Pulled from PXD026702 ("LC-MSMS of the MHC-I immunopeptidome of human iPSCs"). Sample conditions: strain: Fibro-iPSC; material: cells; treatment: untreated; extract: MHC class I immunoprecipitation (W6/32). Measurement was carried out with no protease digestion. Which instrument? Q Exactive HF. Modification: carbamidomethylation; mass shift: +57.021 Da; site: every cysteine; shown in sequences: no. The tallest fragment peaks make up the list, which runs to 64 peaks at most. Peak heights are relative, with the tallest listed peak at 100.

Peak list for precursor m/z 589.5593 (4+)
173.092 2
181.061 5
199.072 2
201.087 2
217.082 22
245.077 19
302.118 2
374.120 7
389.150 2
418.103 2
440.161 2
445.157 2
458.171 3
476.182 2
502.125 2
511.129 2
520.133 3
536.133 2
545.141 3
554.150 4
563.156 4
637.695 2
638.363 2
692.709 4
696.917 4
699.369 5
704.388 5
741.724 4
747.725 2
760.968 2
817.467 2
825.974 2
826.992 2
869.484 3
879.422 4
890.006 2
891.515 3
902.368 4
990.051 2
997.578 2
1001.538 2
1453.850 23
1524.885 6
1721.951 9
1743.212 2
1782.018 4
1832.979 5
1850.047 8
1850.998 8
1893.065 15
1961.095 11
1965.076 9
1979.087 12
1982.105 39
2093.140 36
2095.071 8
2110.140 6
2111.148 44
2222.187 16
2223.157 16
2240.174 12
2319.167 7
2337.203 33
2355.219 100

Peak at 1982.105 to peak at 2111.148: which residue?
Observed difference: 129.043. Matching residue: glutamate (E). Residue mass: 129.043.

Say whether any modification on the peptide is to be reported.
No reportable modification.

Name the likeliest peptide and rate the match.
#1 DEEAEEKAPVKKSIRDTPAKN: high

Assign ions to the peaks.
| m/z | ion |
|---|---|
| 173.092 | internal-EA-CO |
| 201.087 | internal-EA |
| 217.082 | a(2) |
| 245.077 | b(2) |
| 374.120 | b(3) |
| 445.157 | b(4) |
| 637.695 | y(17)+++ |
| 704.388 | y(19)+++ |
| 741.724 | b(20)+++ |
| 826.992 | y(15)++ |
| 891.515 | y(16)++ |
| 902.368 | b(8) |
| 1001.538 | y(9) |
| 1453.850 | y(13) |
| 1524.885 | y(14) |
| 1782.018 | y(16) |
| 1893.065 | y(17)-H2O |
| 1965.076 | y(18)-NH3 |
| 1982.105 | y(18) |
| 2093.140 | y(19)-H2O |
| 2095.071 | b(19) |
| 2111.148 | y(19) |
| 2222.187 | y(20)-H2O |
| 2223.157 | b(20) |
| 2240.174 | y(20) |
| 2355.219 | p |

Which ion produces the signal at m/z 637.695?
The ion observed at m/z 637.695 is y(17)+++. It represents the last 17 residues (EEKAPVKKSIRDTPAKN), charge 3+.